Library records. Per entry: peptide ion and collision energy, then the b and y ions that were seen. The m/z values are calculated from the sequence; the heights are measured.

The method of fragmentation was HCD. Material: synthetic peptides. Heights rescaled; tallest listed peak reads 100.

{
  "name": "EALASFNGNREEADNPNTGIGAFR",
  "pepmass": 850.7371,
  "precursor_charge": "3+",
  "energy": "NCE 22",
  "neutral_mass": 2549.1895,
  "mz": [175.119, 201.087, 314.171, 385.208, 450.246, 466.751, 472.240, 523.773, 581.286, 620.352, 681.326, 721.399, 752.837, 809.858, 835.442, 909.430, 932.495, 966.451, 1039.986, 1050.983, 1083.502, 1119.020],
  "height": [21, 44, 39, 18, 31, 94, 16, 16, 12, 33, 14, 18, 24, 29, 22, 25, 100, 69, 46, 39, 96, 48],
  "ann": ["y1", "b2", "b3", "b4", "y4", "y9^2", "b5", "y10^2", "y11^2", "y6", "y13^2", "y7", "b14^2", "b15^2", "y8", "y17^2", "y9", "y18^2", "y19^2", "b20^2", "y20^2", "y21^2"]
}

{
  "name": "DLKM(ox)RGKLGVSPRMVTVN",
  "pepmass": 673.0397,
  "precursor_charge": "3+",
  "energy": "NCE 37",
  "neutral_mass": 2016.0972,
  "mz": [133.061, 229.118, 232.129, 357.213, 423.237, 479.779, 508.289, 557.824, 793.437, 816.440, 842.971, 845.466, 893.495, 903.472, 943.029, 1059.562],
  "height": [100, 13, 12, 5, 4, 7, 6, 3, 3, 11, 5, 3, 13, 15, 8, 8],
  "ann": ["y1", "b2", "y2", "b3", "b7^2", "b8^2", "b9^2", "b10^2", "b14^2", "y7", "b15^2", "b7", "b16^2", "y8", "b17^2", "y10"]
}

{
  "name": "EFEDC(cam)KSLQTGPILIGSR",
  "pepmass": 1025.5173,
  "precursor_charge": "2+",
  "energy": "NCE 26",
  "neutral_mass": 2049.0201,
  "mz": [175.119, 262.151, 277.118, 319.172, 406.161, 432.257, 457.277, 521.188, 545.341, 658.425, 681.218, 685.412, 755.477, 765.427, 809.313, 809.893, 812.499, 822.941, 887.462, 896.345, 913.547, 960.996, 1009.430, 1041.605, 1137.488, 1154.689, 1238.536, 1241.721, 1295.557, 1369.816, 1505.694, 1529.847, 1618.778, 1644.874, 1731.862, 1773.916],
  "height": [9, 6, 4, 62, 4, 32, 1, 5, 31, 3, 14, 12, 26, 90, 13, 2, 68, 30, 24, 20, 70, 19, 26, 72, 22, 43, 11, 100, 6, 17, 7, 10, 6, 5, 17, 2],
  "ann": ["y1", "y2", "b2", "y3", "b3", "y4", "y9^2", "b4", "y5", "y6", "b5", "y13^2", "y7", "y14^2", "b6", "b14^2", "y8", "y15^2", "y16^2", "b7", "y9", "y17^2", "b8", "y10", "b9", "y11", "b10", "y12", "b11", "y13", "b13", "y14", "b14", "y15", "b15", "y16"]
}

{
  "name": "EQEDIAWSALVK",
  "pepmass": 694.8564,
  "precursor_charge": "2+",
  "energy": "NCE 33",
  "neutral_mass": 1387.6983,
  "mz": [147.113, 246.181, 258.108, 359.265, 387.151, 430.302, 502.178, 517.334, 703.414, 774.451, 887.535, 1002.562, 1131.604, 1143.532],
  "height": [27, 19, 23, 15, 2, 13, 5, 43, 59, 100, 21, 26, 37, 1],
  "ann": ["y1", "y2", "b2", "y3", "b3", "y4", "b4", "y5", "y6", "y7", "y8", "y9", "y10", "b10"]
}

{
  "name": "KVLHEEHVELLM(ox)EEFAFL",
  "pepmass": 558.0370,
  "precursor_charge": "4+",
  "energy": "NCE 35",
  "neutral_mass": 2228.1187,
  "mz": [132.102, 228.171, 279.170, 341.255, 367.861, 437.233, 478.314, 486.767, 492.262, 535.276, 551.288, 607.356, 607.830, 664.372, 736.399, 737.890, 802.411, 866.932, 873.458, 940.467, 972.526, 975.985, 1101.569, 1214.653, 1327.737],
  "height": [100, 4, 37, 4, 2, 4, 4, 8, 11, 12, 49, 7, 79, 67, 4, 62, 65, 75, 6, 13, 9, 6, 7, 7, 7],
  "ann": ["y1", "b2", "y2", "b3", "b9^3", "b7^2", "b4", "b8^2", "b12^3", "b13^3", "b9^2", "b5", "b10^2", "b11^2", "b6", "b12^2", "b13^2", "b14^2", "b7", "b15^2", "b8", "b16^2", "b9", "b10", "b11"]
}